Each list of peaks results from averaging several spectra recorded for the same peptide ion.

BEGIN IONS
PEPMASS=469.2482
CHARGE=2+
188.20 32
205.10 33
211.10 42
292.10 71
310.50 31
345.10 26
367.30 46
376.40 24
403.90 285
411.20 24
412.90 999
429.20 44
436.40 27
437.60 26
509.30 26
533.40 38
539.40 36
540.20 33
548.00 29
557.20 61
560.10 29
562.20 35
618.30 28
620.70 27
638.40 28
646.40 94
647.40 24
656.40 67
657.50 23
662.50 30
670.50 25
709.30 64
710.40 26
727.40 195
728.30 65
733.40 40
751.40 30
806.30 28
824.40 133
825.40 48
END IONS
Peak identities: 205.10 = y1; 292.10 = y2; 429.20 = y3; 557.20 = y4; 656.40 = y5; 727.40 = y6; 824.40 = y7; 412.90 = y7^2+; 211.10 = b2; 509.30 = b5; 646.40 = b6; 733.40 = b7; 411.20 = y3-H2O; 638.40 = y5-H2O; 709.30 = y6-H2O; 806.30 = y7-H2O; 403.90 = y7-H2O^2+; 647.40 = b6 iso1; 657.50 = y5 iso1; 728.30 = y6 iso1; 825.40 = y7 iso1
Likeliest peptide: IPAVQHSW
Assignment confidence: firm
Bond coverage: 7 of 7 | Protein: Protein mak16 (mak16, Q9UTE6) | Location: 295-302 | Organism: Schizosaccharomyces pombe | Residues whose order the peaks leave open: none

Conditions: organism=Schizosaccharomyces pombe. How were the ions fragmented? By CID. Fragments were measured at unit resolution, so match them within 0.5 m/z.